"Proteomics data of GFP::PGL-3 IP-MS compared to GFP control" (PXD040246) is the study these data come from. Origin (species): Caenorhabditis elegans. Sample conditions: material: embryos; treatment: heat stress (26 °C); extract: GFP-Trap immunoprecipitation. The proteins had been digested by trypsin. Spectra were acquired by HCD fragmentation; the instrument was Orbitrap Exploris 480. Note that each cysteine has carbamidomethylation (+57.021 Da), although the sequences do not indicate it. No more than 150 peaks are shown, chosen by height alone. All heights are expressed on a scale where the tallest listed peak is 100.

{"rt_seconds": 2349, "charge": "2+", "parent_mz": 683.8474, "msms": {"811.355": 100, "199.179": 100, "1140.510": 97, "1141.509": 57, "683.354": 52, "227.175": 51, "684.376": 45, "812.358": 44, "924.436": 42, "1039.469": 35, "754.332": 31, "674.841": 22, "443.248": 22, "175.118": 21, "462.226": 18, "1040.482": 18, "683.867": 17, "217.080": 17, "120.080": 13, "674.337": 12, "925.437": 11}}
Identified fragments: 175.12 is y1 | 462.23 is y4 | 754.33 is y6 | 811.36 is y7 | 924.44 is y8 | 1039.47 is y9 | 1140.51 is y10 | 227.18 is b2 | 443.25 is b4 | 199.18 is a2 | 674.84 is parent-H2O(2+) | 217.08 is int(TD) | 812.36 is y7 13C | 925.44 is y8 13C | 1141.51 is y10 13C
Assignment: LLTDLGYEATDR
Confidence: 99%
Elemental formula: C59H95N15O22
Explained intensity: 81%
Cleavages seen: 7 of 11
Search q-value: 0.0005